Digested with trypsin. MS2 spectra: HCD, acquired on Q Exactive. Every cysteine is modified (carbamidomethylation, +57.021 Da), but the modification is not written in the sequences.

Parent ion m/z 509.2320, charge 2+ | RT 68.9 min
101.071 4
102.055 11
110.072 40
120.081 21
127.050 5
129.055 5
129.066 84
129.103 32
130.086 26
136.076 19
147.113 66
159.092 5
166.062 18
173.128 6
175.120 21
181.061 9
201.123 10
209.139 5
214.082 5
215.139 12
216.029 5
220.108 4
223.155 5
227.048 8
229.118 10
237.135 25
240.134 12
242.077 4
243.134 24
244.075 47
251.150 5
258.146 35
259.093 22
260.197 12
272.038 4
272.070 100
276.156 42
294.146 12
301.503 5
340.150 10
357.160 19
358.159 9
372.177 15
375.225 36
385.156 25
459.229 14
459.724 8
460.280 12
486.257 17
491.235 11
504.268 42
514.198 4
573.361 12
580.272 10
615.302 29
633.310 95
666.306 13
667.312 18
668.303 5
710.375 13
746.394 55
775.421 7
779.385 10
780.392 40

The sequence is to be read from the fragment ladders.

The precursor is at m/z 509.2320, its charge is 2+, and its neutral mass is 1016.449 Da.

The y ions, taken from the C-terminus, build up from water plus a proton (19.018):
y1 147.113: +128.095 = K
y2 276.156: +129.043 = E
y3 375.225: +99.069 = V
y4 504.268: +129.043 = E
y5 633.310: +129.042 = E
y6 746.394: +113.084 = L/I
From the final y ion to the whole peptide (MH+): 271.06 = an unassigned stretch

Here is the b series, read from the N-terminus and starting from a proton (1.007):
b? 272.070: +271.063 = an unassigned stretch
b? 385.156: +113.086 = L/I
b? 514.198: +129.042 = E

Sequence with mass gaps: <gap 271.063>LEEVEK. Read L as L or I.

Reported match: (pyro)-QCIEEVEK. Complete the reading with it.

- (pyro)-QC(cam): calculated 271.063, observed 271.063
Peptide mass: 1016.448 Da (calculated).

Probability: 99%
Fragment annotation:
| m/z | ion |
|---|---|
| 101.071 | imm Q |
| 102.055 | imm E |
| 129.103 | y1-H2O |
| 130.086 | y1-NH3 |
| 147.113 | y1 |
| 201.123 | EV-CO internal |
| 215.139 | IE-CO internal |
| 229.118 | EV internal |
| 243.134 | IE internal |
| 244.075 | a2 |
| 258.146 | y2-H2O |
| 259.093 | EE internal |
| 272.070 | b2 |
| 276.156 | y2 |
| 340.150 | EEV-H2O internal |
| 357.160 | a3 |
| 358.159 | EEV internal |
| 372.177 | IEE internal |
| 375.225 | y3 |
| 385.156 | b3 |
| 486.257 | y4-H2O |
| 504.268 | y4 |
| 514.198 | b4 |
| 615.302 | y5-H2O |
| 633.310 | y5 |
| 746.394 | y6 |